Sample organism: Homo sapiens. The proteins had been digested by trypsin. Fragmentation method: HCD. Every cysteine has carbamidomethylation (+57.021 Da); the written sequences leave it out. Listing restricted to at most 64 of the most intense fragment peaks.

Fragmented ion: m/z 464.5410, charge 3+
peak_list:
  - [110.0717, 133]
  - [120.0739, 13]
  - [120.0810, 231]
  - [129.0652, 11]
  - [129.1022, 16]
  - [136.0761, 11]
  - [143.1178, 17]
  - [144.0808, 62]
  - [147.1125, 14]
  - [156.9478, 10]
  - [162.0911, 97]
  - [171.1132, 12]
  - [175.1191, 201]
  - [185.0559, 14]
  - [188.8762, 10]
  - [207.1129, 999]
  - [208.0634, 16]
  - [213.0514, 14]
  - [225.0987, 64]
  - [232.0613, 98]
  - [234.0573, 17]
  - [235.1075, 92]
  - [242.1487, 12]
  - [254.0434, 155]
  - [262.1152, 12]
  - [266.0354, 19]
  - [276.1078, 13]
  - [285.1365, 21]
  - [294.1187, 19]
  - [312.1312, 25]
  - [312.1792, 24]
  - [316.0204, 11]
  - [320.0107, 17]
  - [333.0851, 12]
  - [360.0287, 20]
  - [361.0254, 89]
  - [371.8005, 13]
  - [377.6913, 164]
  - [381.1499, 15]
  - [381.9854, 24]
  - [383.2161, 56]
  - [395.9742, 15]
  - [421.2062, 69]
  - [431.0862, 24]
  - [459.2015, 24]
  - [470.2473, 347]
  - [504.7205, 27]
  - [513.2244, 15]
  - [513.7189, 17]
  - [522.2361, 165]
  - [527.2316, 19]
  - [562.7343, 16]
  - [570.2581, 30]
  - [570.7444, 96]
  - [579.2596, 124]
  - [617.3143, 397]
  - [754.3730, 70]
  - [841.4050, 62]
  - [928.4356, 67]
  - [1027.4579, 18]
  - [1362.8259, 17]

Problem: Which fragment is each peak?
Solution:
  110.0717 imm H
  120.0810 imm F
  175.1191 y1
  207.1129 a2
  225.0987 internal SH
  235.1075 b2
  285.1365 internal HF
  294.1187 internal SSH-H2O
  312.1312 internal SSH
  312.1792 y2
  377.6913 y6 2+
  383.2161 y3
  421.2062 y7 2+
  459.2015 internal SSHF
  470.2473 y4
  513.7189 y9-NH3 2+
  522.2361 y9 2+
  570.2581 y10-H2O 2+
  570.7444 y10-NH3 2+
  579.2596 y10 2+
  617.3143 y5
  754.3730 y6
  841.4050 y7
  928.4356 y8

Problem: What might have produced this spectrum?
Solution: SFNN[+0.9840]SSHFSAHR
Probability correct: 95%
Next best: none in contention

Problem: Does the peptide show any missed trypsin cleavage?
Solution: No missed sites.